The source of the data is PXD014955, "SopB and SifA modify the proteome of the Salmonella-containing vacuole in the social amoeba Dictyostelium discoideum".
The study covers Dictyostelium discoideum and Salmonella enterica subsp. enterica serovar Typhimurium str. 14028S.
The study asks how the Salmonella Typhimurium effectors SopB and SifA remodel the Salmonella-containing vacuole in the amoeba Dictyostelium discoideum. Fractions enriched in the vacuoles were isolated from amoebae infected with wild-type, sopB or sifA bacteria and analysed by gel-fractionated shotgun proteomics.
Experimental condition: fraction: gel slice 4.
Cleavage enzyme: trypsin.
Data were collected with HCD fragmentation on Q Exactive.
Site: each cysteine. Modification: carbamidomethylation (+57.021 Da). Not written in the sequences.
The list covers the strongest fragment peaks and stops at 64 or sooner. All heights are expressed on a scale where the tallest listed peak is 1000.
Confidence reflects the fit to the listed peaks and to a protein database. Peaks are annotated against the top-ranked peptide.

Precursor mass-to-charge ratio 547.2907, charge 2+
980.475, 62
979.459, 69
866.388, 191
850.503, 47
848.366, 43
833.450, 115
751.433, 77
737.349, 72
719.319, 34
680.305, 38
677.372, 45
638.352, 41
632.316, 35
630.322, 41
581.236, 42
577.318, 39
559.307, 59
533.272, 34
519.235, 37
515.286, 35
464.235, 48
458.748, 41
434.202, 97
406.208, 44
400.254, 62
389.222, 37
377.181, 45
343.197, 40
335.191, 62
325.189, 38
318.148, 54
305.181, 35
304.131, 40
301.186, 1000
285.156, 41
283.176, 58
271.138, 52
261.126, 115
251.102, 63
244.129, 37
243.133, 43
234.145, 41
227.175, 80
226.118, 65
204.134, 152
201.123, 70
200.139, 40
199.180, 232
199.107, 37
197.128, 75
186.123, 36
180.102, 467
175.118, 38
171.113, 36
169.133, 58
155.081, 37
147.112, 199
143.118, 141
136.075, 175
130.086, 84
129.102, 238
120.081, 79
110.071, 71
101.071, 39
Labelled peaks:
- 129.102: y1-H2O
- 130.086: y1-NH3
- 136.075: Y immonium
- 147.112: y1
- 186.123: y2-H2O
- 197.128: b2-CH4SO
- 204.134: y2
- 261.126: b2
- 271.138: internal GVN
- 283.176: y3-H2O
- 301.186: y3
- 304.131: internal M[+15.9949]GV
- 318.148: b3
- 377.181: internal VNY
- 400.254: y4
- 434.202: internal GVNY
- 515.286: prec-CH4SO++
- 630.322: b6-CH4SO
- 833.450: y8
- 980.475: y9
Suggested sequence: IM[+15.9949]GVNYVPGK - 99%
Modifications: oxidation on M2
Formula: C49H80N12O14S
Theoretical neutral mass: 1092.5638 Da
Explained intensity: 48%
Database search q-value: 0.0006
Protein's organism: Dictyostelium discoideum
Measured neutral mass: 1092.567 Da